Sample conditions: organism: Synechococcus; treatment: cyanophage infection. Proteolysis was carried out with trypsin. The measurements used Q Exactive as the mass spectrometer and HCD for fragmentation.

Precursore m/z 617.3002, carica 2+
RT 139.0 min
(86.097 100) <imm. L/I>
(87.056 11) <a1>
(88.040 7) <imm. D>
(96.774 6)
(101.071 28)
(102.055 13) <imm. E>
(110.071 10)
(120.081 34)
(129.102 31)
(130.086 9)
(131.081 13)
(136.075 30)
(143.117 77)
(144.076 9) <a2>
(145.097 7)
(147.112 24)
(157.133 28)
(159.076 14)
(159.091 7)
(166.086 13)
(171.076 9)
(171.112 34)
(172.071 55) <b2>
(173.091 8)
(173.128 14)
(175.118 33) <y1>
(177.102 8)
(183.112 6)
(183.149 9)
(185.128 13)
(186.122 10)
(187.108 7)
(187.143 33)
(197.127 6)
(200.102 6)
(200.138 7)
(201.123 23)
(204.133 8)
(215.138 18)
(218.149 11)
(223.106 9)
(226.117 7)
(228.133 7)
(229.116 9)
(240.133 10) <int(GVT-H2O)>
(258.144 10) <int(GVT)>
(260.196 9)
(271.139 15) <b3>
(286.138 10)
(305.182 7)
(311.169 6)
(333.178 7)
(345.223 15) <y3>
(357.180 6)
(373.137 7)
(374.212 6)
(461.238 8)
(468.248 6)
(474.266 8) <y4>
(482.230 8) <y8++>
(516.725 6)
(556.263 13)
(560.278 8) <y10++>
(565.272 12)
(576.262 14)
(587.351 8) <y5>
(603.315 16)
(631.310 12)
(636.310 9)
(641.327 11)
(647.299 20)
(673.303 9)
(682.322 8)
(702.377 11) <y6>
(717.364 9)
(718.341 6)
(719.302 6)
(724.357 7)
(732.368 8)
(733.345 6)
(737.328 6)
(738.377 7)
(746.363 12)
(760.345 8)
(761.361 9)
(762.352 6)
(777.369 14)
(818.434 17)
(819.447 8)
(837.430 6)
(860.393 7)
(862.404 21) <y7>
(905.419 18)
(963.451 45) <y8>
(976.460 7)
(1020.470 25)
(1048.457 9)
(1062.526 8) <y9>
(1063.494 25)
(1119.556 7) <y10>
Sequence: (cam)-GGVTC(cam)DLEGLR
Chance of being right: 0.85
Next best: n/a
Elemental formula: C49H84N16O19S
Calculated monoisotopic mass: 1232.5819 Da
Precursor mass error: +3.2 ppm
Explained intensity: 28%
Measured neutral mass: 1232.586 Da